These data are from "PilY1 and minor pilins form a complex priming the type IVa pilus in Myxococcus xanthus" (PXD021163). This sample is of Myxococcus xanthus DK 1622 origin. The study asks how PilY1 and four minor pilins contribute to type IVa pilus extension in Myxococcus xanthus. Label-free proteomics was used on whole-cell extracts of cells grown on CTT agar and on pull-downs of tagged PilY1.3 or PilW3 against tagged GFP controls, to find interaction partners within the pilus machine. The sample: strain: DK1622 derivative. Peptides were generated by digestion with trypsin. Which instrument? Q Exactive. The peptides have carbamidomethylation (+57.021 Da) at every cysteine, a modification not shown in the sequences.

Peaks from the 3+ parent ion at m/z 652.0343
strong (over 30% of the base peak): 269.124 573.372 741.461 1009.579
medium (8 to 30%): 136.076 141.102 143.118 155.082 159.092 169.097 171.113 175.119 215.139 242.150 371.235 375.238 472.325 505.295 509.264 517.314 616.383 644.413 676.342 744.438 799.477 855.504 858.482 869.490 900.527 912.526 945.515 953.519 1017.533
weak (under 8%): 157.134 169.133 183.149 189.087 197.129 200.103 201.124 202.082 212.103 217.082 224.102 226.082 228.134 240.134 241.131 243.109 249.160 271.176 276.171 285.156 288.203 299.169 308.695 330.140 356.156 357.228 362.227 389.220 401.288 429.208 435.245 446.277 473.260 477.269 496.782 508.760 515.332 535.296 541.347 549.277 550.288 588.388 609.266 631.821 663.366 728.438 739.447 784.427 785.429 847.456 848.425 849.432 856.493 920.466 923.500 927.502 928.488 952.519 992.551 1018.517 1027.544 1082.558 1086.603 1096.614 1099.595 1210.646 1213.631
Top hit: KFVAAVQNSPGNPATALLR (0.99)
PTMs: none
Molecular formula: C87H144N26O25
Calculated mass: 1953.0796 Da
Backbone bonds with an ion: 17 of 18
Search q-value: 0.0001
Protein match: prolyl oligopeptidase (pep, Q1DAS8)
Position in protein: 626-644
Precursor neutral mass: 1953.081 Da
Residues whose order the peaks leave open: K1-F2
Peak labels:
y1 175.119
y2 288.203
y3 401.288
y4 472.325
y5 573.372
y6 644.413
y7 741.461
y7^2 371.235
y8 855.504
y9 912.526
y10 1009.579
y10^2 505.295
y11 1096.614
y12 1210.646
b2 276.171
b3 375.238
b4 446.277
b5 517.314
b6 616.383
b6^2 308.695
b7 744.438
b8 858.482
b9 945.515
b9^2 473.260
b11 1099.595
b12 1213.631
y2-17 271.176
y7-18^2 362.227
y10-17 992.551
y10-17^2 496.782
b3-18 357.228
b9-18 927.502
b9-17 928.488
b11-17 1082.558
a6 588.388
int. PA-28 141.102
int. VA-28 143.118
int. PG 155.082
int. PA 169.097
int. VA 171.113
int. NS 202.082
int. NP 212.103
int. VQ 228.134
int. VAA 242.150
int. QN 243.109
int. PGN 269.124
int. AVQ 299.169
int. QNS 330.140
int. NSPG 356.156
int. FVAA 389.220
int. VQNS 429.208